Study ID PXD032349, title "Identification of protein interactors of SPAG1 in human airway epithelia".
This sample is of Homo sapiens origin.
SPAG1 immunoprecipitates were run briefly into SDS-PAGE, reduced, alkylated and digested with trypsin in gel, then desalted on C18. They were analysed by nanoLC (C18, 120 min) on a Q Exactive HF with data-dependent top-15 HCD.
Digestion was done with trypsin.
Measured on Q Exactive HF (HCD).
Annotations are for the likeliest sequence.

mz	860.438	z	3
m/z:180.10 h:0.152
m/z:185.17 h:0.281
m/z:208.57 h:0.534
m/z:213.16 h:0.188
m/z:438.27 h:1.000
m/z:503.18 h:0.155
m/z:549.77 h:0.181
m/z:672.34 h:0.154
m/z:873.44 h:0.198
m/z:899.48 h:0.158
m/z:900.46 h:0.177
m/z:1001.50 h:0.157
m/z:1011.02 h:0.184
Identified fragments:
  185.17 a2
  213.16 b2
  438.27 y4
  672.34 y6
  899.48 y8
First choice: LVAC[+57.0215]AQSGHEVTLSNLNLSM[+15.9949]PPPK
Probability: 60%
Neutral mass: 2578.292 Da